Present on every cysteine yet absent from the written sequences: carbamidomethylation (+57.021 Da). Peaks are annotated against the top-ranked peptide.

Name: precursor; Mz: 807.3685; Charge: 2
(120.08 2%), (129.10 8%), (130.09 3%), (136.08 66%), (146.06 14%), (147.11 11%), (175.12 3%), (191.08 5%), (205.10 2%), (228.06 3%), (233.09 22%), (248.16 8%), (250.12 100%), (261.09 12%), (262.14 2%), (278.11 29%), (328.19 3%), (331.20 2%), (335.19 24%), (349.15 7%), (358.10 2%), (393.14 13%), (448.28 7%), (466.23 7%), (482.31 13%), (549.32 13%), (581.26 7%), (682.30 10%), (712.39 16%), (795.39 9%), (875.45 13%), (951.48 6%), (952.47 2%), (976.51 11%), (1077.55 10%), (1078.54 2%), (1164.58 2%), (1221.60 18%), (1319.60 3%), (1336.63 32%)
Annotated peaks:
m/z 129.10: y1-18
m/z 130.09: y1-17
m/z 136.08: Y immonium
m/z 147.11: y1
m/z 248.16: y2
m/z 250.12: a2
m/z 261.09: b2-17
m/z 278.11: b2
m/z 335.19: y3
m/z 393.14: b3
m/z 448.28: y4
m/z 549.32: y5
m/z 712.39: y6
m/z 875.45: y7
m/z 1077.55: y9
m/z 1164.58: y10
m/z 1221.60: y11
m/z 1319.60: y12-17
m/z 1336.63: y12
Possible sequences:
1. NYDGSTTYYTISTK [0.99]
Modified residues: none; Formula: C71H104N16O27; Monoisotopic mass: 1612.7257 Da; Error: -2.0 ppm; Backbone bonds with an ion: 11 of 13; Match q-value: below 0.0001

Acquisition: Sample: Trichoplax sp. H2. Sample conditions: material: whole animals. The peptides come from proteins digested with trypsin. Mass spectrometer: Q Exactive. Fragmentation method: HCD.